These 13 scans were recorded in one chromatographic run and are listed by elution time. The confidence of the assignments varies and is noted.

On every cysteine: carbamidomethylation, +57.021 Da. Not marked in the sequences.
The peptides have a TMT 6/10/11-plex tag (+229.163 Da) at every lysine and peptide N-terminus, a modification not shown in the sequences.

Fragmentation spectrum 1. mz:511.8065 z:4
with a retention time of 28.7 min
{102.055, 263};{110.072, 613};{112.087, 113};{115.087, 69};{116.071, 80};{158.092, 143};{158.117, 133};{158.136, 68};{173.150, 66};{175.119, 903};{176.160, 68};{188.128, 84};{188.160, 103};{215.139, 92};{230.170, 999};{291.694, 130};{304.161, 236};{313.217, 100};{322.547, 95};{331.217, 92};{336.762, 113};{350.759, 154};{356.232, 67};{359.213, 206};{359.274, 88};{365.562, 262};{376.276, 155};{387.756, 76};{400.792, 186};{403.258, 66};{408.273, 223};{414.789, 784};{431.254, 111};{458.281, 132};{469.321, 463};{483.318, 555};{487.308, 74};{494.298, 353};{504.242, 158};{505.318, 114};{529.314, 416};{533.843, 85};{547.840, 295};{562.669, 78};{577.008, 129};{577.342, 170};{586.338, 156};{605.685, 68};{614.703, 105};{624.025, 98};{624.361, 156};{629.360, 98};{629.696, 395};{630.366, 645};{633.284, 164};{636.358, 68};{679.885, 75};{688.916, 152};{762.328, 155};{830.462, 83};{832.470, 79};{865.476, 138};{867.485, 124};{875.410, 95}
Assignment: EVGKDVSD[Dehydrated]EKLR
Reliability: 60%
Also possible: EVGKDVS[Dehydrated]DEKLR, probability 25%
Too few site-determining ions to place the modification firmly.
Ion assignments, taking the likeliest candidate: [(175.119, "y1"), (387.756, "y4²⁺"), (529.314, "y7²⁺"), (562.669, "y11³⁺"), (359.213, "b1"), (458.281, "b2"), (494.298, "b5²⁺"), (586.338, "b10³⁺"), (158.092, "y1-NH3"), (331.217, "a1"), (487.308, "a3"), (102.055, "imm. E"), (112.087, "imm. R-NH3"), (230.170, "cleaved tag")]

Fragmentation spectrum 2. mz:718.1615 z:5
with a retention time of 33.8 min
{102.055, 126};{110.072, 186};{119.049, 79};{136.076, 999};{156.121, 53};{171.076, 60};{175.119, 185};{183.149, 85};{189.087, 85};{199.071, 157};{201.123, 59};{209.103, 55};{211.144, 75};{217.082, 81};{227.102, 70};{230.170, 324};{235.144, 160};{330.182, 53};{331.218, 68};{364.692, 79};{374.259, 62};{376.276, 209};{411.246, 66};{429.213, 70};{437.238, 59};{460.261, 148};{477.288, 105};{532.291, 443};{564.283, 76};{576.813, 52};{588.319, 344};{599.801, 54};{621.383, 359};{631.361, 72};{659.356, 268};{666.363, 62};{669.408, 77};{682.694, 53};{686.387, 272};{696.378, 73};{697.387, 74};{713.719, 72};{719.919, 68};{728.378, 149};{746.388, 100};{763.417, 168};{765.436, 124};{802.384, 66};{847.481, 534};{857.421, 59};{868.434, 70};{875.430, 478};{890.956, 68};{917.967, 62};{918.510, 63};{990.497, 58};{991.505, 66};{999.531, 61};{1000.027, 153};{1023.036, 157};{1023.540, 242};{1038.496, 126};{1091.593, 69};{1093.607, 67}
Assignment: TEQASEYVTSSEPIVHREEEHAPEPIVHR isolated at M+1
Reliability: 99%
Ion assignments: [(175.119, "y1"), (411.246, "y3"), (621.383, "y5"), (847.481, "y7"), (918.510, "y8"), (868.434, "y14²⁺"), (917.967, "y15²⁺"), (1023.036, "y17²⁺"), (331.218, "b1"), (460.261, "b2"), (588.319, "b3"), (659.356, "b4"), (746.388, "b5"), (875.430, "b6"), (1038.496, "b7"), (728.378, "b5-H2O"), (857.421, "b6-H2O"), (631.361, "a4"), (171.076, "internal-TS-H2O"), (183.149, "internal-PI-CO"), (189.087, "internal-TS"), (199.071, "internal-SE-H2O"), (201.123, "internal-VT"), (209.103, "internal-HA"), (211.144, "internal-PI"), (217.082, "internal-SE"), (227.102, "internal-EP"), (437.238, "internal-PEPI"), (102.055, "imm. E"), (110.072, "imm. H"), (136.076, "imm. Y"), (230.170, "cleaved tag"), (1023.540, "y17²⁺ M+1")]

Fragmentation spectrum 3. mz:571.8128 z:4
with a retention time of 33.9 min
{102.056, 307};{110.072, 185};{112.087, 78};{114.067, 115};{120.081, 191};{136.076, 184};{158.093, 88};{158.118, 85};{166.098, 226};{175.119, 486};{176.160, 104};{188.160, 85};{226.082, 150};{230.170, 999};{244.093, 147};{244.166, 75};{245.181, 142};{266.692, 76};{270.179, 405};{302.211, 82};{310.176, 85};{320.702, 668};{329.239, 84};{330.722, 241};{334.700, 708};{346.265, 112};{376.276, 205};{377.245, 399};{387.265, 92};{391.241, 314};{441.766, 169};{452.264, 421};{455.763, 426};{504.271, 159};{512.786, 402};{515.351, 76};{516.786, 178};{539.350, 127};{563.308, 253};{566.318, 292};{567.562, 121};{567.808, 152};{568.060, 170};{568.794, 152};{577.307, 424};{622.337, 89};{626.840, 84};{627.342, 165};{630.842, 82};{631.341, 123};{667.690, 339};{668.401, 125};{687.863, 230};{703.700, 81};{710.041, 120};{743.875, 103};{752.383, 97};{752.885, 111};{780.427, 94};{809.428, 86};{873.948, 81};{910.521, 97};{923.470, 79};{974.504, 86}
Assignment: unidentified

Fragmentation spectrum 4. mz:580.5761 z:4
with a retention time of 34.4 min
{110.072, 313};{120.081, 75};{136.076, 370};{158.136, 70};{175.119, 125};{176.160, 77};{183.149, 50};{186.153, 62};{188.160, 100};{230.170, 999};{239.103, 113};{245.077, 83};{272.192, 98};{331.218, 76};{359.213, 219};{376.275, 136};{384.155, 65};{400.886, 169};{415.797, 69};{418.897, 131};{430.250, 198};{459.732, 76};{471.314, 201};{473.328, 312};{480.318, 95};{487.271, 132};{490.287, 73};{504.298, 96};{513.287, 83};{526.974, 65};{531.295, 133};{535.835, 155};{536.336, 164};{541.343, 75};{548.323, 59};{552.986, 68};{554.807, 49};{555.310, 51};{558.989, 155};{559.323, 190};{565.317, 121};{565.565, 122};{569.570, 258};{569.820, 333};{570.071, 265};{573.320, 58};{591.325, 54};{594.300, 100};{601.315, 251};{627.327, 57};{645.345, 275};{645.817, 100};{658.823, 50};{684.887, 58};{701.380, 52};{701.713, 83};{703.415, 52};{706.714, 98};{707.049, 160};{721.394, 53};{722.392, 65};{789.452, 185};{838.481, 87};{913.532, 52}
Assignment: EATNPPIIQEEKPK + a calcium ion in place of two protons (+37.947 Da) (site open)
Reliability: 90%
Ion assignments: [(376.275, "y1"), (473.328, "y2"), (415.797, "y3²⁺"), (480.318, "y4²⁺"), (418.897, "y6³⁺"), (789.452, "y9²⁺"), (558.989, "y10³⁺"), (359.213, "b1"), (430.250, "b2"), (531.295, "b3"), (645.345, "b4"), (471.314, "y4-H2O²⁺"), (554.807, "y5-H2O²⁺"), (513.287, "b3-H2O"), (627.327, "b4-H2O"), (331.218, "a1"), (230.170, "cleaved tag"), (555.310, "y5-H2O²⁺ M+1"), (559.323, "y10³⁺ M+1")]

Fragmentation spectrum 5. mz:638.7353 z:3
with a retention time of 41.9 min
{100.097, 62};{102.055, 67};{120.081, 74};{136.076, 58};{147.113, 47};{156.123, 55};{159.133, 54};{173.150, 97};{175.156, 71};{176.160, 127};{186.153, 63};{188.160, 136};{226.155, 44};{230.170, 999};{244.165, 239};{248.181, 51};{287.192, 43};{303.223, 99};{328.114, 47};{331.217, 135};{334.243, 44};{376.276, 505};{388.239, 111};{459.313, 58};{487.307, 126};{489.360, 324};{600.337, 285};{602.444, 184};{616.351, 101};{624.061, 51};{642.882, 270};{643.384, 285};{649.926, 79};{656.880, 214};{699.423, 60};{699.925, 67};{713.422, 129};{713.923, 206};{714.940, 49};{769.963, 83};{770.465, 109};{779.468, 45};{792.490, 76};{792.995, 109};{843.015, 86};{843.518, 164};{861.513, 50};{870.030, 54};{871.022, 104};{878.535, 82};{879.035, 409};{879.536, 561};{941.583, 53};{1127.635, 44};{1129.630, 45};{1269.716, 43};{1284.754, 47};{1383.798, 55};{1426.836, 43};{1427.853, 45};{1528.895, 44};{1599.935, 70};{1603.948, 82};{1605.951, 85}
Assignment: TGVEKD[Dehydrated]EIILK
Reliability: 75%
Also possible: TGVEKDE[Dehydrated]IILK, probability 15%
Too few site-determining ions to place the modification firmly.
Ion assignments, taking the likeliest candidate: [(376.276, "y1"), (489.360, "y2"), (602.444, "y3"), (941.583, "y6"), (649.926, "y7²⁺"), (792.490, "y10²⁺"), (331.217, "b1"), (388.239, "b2"), (487.307, "b3"), (616.351, "b4"), (600.337, "b7²⁺"), (656.880, "b8²⁺"), (713.422, "b9²⁺"), (769.963, "b10²⁺"), (303.223, "a1"), (459.313, "a3"), (102.055, "imm. E"), (230.170, "cleaved tag"), (713.923, "b9²⁺ M+1"), (770.465, "b10²⁺ M+1"), (792.995, "y10²⁺ M+1")]

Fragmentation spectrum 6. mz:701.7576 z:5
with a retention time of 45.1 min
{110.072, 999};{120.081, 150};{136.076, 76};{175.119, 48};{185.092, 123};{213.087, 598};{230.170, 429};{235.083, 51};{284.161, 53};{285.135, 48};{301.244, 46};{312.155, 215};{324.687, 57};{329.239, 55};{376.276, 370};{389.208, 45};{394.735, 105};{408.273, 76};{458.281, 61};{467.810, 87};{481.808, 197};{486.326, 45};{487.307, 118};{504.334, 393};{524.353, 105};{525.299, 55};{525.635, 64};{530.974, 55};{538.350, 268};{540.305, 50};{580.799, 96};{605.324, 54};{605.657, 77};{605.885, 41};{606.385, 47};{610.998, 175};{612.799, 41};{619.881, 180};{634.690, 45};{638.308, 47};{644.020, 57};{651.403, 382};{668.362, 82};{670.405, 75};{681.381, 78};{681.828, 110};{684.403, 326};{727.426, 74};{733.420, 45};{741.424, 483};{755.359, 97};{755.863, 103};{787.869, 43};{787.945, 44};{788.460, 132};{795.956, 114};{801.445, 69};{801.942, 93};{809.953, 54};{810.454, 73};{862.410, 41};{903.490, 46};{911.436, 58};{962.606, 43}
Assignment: VEKFIYENHPDVFSDSSM[Oxidation]DHFQK isolated at M+2
Reliability: 95%
Ion assignments: [(376.276, "y1"), (504.334, "y2"), (651.403, "y3"), (788.460, "y4"), (394.735, "y4²⁺"), (903.490, "y5"), (612.799, "y8²⁺"), (329.239, "b1"), (458.281, "b2"), (408.273, "b3²⁺"), (962.606, "b4"), (481.808, "b4²⁺"), (538.350, "b5²⁺"), (619.881, "b6²⁺"), (684.403, "b7²⁺"), (741.424, "b8²⁺"), (809.953, "b9²⁺"), (540.305, "b9³⁺"), (610.998, "b11³⁺"), (644.020, "b12³⁺"), (486.326, "y2-H2O"), (487.307, "y2-NH3"), (580.799, "y8-CH4SO²⁺"), (801.445, "b9-NH3²⁺"), (301.244, "a1"), (185.092, "internal-PD-CO"), (213.087, "internal-PD"), (285.135, "internal-HF"), (312.155, "internal-PDV"), (110.072, "imm. H"), (120.081, "imm. F"), (136.076, "imm. Y"), (230.170, "cleaved tag"), (801.942, "b9-NH3²⁺ M+1"), (810.454, "b9²⁺ M+1")]

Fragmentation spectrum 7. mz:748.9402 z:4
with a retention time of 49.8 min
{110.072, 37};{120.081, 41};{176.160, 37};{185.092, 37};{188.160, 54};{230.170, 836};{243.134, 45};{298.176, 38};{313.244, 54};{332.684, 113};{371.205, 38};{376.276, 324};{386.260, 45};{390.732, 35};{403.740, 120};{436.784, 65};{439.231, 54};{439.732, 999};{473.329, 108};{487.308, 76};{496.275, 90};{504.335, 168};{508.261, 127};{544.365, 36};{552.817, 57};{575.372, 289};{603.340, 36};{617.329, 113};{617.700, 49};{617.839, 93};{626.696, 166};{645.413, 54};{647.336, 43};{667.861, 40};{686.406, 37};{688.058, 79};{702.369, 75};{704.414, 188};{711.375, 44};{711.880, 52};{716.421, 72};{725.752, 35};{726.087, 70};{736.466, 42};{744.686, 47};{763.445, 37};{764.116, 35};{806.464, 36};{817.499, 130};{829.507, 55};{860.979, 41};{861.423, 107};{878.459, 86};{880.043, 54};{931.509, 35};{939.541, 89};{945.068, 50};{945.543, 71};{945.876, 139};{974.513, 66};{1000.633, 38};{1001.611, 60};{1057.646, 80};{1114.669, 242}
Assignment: YDRVDIIETSVKPSILEAQK isolated at M+1
Reliability: 99%
Ion assignments: [(376.276, "y1"), (504.335, "y2"), (575.372, "y3"), (704.414, "y4"), (817.499, "y5"), (1114.669, "y8"), (736.466, "y9²⁺"), (880.043, "y12²⁺"), (1057.646, "y15²⁺"), (508.261, "b2"), (332.684, "b3²⁺"), (878.459, "b5"), (439.732, "b5²⁺"), (496.275, "b6²⁺"), (552.817, "b7²⁺"), (667.861, "b9²⁺"), (711.375, "b10²⁺"), (939.541, "b12²⁺"), (626.696, "b12³⁺"), (688.058, "b14³⁺"), (725.752, "b15³⁺"), (806.464, "b17³⁺"), (487.308, "y2-NH3"), (686.406, "y4-H2O"), (647.336, "b3-NH3"), (861.423, "b5-NH3"), (974.513, "b6-NH3"), (702.369, "b10-H2O²⁺"), (185.092, "internal-PS"), (243.134, "internal-IE"), (298.176, "internal-PSI"), (371.205, "internal-DRV"), (544.365, "internal-SVK"), (645.413, "internal-TSVK"), (230.170, "cleaved tag"), (711.880, "b10²⁺ M+1"), (726.087, "b15³⁺ M+1")]

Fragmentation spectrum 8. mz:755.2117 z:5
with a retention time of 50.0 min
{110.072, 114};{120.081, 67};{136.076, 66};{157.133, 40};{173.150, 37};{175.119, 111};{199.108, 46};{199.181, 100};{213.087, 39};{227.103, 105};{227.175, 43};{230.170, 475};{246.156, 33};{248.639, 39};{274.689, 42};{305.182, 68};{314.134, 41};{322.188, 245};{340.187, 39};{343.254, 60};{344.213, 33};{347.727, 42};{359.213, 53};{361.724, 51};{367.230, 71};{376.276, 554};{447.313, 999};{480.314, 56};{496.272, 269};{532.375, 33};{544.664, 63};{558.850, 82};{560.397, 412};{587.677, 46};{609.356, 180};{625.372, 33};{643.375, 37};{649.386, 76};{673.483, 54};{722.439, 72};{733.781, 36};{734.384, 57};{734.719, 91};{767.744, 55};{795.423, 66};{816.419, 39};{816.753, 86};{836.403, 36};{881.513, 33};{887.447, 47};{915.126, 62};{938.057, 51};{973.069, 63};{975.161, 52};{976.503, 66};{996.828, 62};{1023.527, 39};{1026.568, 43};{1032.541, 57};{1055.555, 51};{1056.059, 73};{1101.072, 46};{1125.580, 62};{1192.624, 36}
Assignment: HLYTEAW[Trp->Kynurenin]DADKASIHVM[Oxidation]PDTPEILLAK
Reliability: 30%
Ion assignments: [(376.276, "y1"), (447.313, "y2"), (560.397, "y3"), (673.483, "y4"), (367.230, "b1"), (480.314, "b2"), (643.375, "b3"), (1032.541, "b14²⁺"), (1101.072, "b15²⁺"), (734.384, "b15³⁺"), (816.419, "b17³⁺"), (625.372, "b3-H2O"), (199.108, "internal-TP"), (199.181, "internal-IL-CO"), (213.087, "internal-PD"), (227.103, "internal-PE"), (227.175, "internal-IL"), (314.134, "internal-PDT"), (340.187, "internal-PEI"), (110.072, "imm. H"), (136.076, "imm. Y"), (230.170, "cleaved tag"), (734.719, "b15³⁺ M+1"), (816.753, "b17³⁺ M+1")]

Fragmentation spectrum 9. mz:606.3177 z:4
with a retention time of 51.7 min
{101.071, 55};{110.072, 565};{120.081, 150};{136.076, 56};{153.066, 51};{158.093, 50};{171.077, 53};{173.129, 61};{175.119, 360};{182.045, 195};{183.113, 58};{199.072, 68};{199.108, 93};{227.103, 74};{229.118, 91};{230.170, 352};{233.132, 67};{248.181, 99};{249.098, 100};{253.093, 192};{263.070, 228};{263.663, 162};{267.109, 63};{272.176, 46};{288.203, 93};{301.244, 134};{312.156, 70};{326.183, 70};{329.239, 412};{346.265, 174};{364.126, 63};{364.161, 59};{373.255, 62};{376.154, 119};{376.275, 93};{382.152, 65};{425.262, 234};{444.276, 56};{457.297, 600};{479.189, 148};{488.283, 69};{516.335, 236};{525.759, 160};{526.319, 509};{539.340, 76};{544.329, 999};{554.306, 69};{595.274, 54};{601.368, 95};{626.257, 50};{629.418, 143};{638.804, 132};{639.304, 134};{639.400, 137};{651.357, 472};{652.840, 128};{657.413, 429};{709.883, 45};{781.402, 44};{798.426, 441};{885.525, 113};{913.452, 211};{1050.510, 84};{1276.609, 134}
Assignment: VQSLLDM[Oxidation]LPEHDFPEHLR isolated at M+1
Reliability: 99%
Ion assignments: [(175.119, "y1"), (288.203, "y2"), (425.262, "y3"), (554.306, "y4"), (651.357, "y5"), (326.183, "y5²⁺"), (798.426, "y6"), (913.452, "y7"), (1050.510, "y8"), (525.759, "y8²⁺"), (1276.609, "y10"), (638.804, "y10²⁺"), (329.239, "b1"), (457.297, "b2"), (544.329, "b3"), (657.413, "b4"), (885.525, "b6"), (158.093, "y1-NH3"), (781.402, "y6-NH3"), (526.319, "b3-H2O"), (639.400, "b4-H2O"), (301.244, "a1"), (516.335, "a3"), (629.418, "a4"), (199.108, "internal-PE-CO"), (227.103, "internal-PE"), (229.118, "internal-LD"), (249.098, "internal-EH-H2O"), (253.093, "internal-HD"), (263.070, "internal-DM[Oxidation]"), (267.109, "internal-EH"), (364.161, "internal-PEH"), (376.154, "internal-LDM[Oxidation]"), (479.189, "internal-PEHD"), (626.257, "internal-PEHDF"), (101.071, "imm. Q"), (110.072, "imm. H"), (120.081, "imm. F"), (230.170, "cleaved tag"), (639.304, "y10²⁺ M+1")]

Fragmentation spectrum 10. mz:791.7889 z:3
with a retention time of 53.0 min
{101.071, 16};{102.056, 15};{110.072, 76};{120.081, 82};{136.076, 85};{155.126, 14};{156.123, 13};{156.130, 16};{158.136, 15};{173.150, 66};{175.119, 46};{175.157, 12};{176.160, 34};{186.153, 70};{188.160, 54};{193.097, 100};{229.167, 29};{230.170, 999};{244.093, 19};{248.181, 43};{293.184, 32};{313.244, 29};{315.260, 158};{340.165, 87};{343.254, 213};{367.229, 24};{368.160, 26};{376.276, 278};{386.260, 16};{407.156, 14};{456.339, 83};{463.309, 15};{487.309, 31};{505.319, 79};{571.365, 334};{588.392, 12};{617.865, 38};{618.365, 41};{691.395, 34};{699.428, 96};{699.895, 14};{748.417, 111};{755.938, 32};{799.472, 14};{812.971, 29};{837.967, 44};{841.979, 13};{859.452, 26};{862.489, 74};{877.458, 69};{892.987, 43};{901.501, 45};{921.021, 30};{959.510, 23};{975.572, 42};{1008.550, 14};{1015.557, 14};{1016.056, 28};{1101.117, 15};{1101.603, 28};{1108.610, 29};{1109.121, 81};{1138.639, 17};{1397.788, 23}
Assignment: ILDQYLYKEGWEK isolated at M+1
Reliability: 99%
Ion assignments: [(376.276, "y1"), (505.319, "y2"), (691.395, "y3"), (748.417, "y4"), (877.458, "y5"), (617.865, "y6²⁺"), (1397.788, "y7"), (755.938, "y8²⁺"), (901.501, "y10²⁺"), (1015.557, "y12²⁺"), (343.254, "b1"), (456.339, "b2"), (571.365, "b3"), (699.428, "b4"), (862.489, "b5"), (975.572, "b6"), (1138.639, "b7"), (812.971, "b9²⁺"), (487.309, "y2-H2O"), (859.452, "y5-H2O"), (892.987, "y10-NH3²⁺"), (315.260, "a1"), (244.093, "internal-DQ"), (407.156, "internal-DQY"), (101.071, "imm. Q"), (102.056, "imm. E"), (136.076, "imm. Y"), (230.170, "cleaved tag"), (618.365, "y6²⁺ M+1"), (1016.056, "y12²⁺ M+1")]

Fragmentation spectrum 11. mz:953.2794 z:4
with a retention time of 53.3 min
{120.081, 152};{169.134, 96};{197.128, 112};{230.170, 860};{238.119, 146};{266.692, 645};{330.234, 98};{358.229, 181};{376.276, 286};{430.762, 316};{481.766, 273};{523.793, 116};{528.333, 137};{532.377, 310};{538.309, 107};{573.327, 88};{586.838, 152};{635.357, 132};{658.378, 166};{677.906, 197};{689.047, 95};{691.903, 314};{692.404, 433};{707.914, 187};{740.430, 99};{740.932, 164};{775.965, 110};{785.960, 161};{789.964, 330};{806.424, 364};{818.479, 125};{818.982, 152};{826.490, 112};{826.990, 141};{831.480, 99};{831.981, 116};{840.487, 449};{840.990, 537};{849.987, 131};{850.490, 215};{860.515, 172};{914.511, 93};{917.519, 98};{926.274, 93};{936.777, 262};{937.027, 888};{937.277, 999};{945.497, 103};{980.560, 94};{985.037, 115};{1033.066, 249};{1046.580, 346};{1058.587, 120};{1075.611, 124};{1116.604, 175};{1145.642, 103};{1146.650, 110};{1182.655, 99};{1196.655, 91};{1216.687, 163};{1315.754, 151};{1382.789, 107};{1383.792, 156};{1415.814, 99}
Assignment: QGLYDRLPPLPVTPGM[Oxidation]EGAGVVVAVGEGVGDRK isolated at M+2
Reliability: 65%
Also possible: QGLYDRLPPLPVTP[Oxidation]GMEGAGVVVAVGEGVGDRK isolated at M+2, probability 30%
Too few site-determining ions to place the modification firmly.
Ion assignments, taking the likeliest candidate: [(376.276, "y1"), (532.377, "y2"), (266.692, "y2²⁺"), (860.515, "y6"), (430.762, "y6²⁺"), (1046.580, "y8"), (523.793, "y8²⁺"), (1145.642, "y9"), (573.327, "y9²⁺"), (1216.687, "y10"), (1315.754, "y11"), (658.378, "y11²⁺"), (707.914, "y12²⁺"), (785.960, "y14²⁺"), (849.987, "y16²⁺"), (914.511, "y17²⁺"), (358.229, "b1"), (528.333, "b3"), (806.424, "b5"), (481.766, "b6²⁺"), (1075.611, "b7"), (538.309, "b7²⁺"), (586.838, "b8²⁺"), (635.357, "b9²⁺"), (1382.789, "b10"), (691.903, "b10²⁺"), (740.430, "b11²⁺"), (789.964, "b12²⁺"), (840.487, "b13²⁺"), (917.519, "b15²⁺"), (840.990, "y16-H2O²⁺"), (945.497, "b6-NH3"), (1058.587, "b7-NH3"), (831.480, "b13-H2O²⁺"), (831.981, "b13-NH3²⁺"), (330.234, "a1"), (936.777, "p-CH4SO⁴⁺"), (169.134, "internal-PV-CO"), (197.128, "internal-PV"), (230.170, "cleaved tag"), (692.404, "b10²⁺ M+1"), (740.932, "b11²⁺ M+1"), (850.490, "y16²⁺ M+1"), (937.027, "p-CH4SO⁴⁺ M+1"), (937.277, "p-CH4SO⁴⁺ M+2"), (1146.650, "y9 M+1"), (1383.792, "b10 M+1")]

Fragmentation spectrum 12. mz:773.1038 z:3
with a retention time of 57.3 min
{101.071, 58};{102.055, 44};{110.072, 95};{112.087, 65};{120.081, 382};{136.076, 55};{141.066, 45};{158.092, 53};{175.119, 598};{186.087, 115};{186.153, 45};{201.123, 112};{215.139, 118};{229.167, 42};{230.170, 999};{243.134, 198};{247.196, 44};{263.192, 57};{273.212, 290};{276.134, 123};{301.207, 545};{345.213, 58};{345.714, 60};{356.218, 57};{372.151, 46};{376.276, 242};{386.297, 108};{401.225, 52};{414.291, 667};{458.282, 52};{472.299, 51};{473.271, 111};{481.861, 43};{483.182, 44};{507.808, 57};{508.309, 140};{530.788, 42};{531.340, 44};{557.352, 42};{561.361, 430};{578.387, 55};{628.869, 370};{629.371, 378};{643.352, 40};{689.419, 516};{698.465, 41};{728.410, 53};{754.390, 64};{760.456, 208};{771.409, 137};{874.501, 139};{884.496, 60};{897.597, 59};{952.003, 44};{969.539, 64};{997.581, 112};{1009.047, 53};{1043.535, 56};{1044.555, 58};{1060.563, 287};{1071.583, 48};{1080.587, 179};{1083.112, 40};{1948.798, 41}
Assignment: AIFQANADLELLQELSRR isolated at M+1
Reliability: 99%
Ion assignments: [(175.119, "y1"), (531.340, "y4"), (507.808, "y8²⁺"), (628.869, "y10²⁺"), (952.003, "y16²⁺"), (301.207, "b1"), (414.291, "b2"), (561.361, "b3"), (689.419, "b4"), (760.456, "b5"), (874.501, "b6"), (1060.563, "b8"), (1071.583, "b17²⁺"), (158.092, "y1-NH3"), (401.225, "y3-NH3"), (643.352, "y5-NH3"), (771.409, "y6-NH3"), (884.496, "y7-NH3"), (997.581, "y8-NH3"), (1043.535, "b8-NH3"), (273.212, "a1"), (386.297, "a2"), (186.087, "internal-AN"), (201.123, "internal-LS"), (215.139, "internal-LE-CO"), (243.134, "internal-LE"), (276.134, "internal-FQ"), (356.218, "internal-LEL"), (372.151, "internal-ANAD"), (101.071, "imm. Q"), (102.055, "imm. E"), (112.087, "imm. R-NH3"), (120.081, "imm. F"), (230.170, "cleaved tag"), (508.309, "y8²⁺ M+1"), (629.371, "y10²⁺ M+1")]

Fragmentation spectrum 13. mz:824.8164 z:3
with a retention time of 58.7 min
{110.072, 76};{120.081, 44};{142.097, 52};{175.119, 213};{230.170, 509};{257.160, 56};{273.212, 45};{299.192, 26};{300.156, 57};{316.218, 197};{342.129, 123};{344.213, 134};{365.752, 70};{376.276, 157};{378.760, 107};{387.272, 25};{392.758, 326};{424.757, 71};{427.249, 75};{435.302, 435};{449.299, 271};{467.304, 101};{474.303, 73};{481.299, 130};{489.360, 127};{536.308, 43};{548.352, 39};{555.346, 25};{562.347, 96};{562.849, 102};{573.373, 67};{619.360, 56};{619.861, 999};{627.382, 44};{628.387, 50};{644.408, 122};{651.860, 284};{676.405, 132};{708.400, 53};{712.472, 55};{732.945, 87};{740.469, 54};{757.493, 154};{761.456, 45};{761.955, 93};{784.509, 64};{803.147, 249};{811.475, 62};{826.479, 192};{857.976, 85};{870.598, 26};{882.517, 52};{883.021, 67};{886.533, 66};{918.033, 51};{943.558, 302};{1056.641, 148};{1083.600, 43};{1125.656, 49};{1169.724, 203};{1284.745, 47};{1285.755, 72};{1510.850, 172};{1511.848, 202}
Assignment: NM[Oxidation]KIPEDILGEIAVSIVR isolated at M+1
Reliability: 99%
Ion assignments: [(175.119, "y1"), (387.272, "y3"), (474.303, "y4"), (573.373, "y5"), (644.408, "y6"), (757.493, "y7"), (886.533, "y8"), (943.558, "y9"), (1056.641, "y10"), (1169.724, "y11"), (1284.745, "y12"), (1510.850, "y14"), (344.213, "b1"), (424.757, "b3²⁺"), (481.299, "b4²⁺"), (651.860, "b7²⁺"), (708.400, "b8²⁺"), (857.976, "b11²⁺"), (257.160, "y2-NH3"), (627.382, "y6-NH3"), (740.469, "y7-NH3"), (427.249, "b2-CH4SO"), (784.509, "b3-CH4SO"), (1511.848, "b9-NH3"), (316.218, "a1"), (803.147, "p-CH4SO³⁺"), (300.156, "internal-LGE"), (342.129, "internal-PED"), (230.170, "cleaved tag"), (628.387, "y6-NH3 M+1"), (1285.755, "y12 M+1")]

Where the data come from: In terms of species, the sample is from Mus musculus. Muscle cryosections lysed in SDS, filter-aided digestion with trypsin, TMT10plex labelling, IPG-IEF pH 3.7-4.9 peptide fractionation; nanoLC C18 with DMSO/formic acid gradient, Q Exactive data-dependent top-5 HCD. The sample: strain: C57BL/6 background; material: tibialis anterior muscle; health: mixed: healthy and Duchenne muscular dystrophy models; multiplexed genotypes: wild type, mdx, mdx52 (3 mice each); fraction: IEF fraction 66. The protease here was trypsin. Instrument and fragmentation method: Q Exactive, HCD.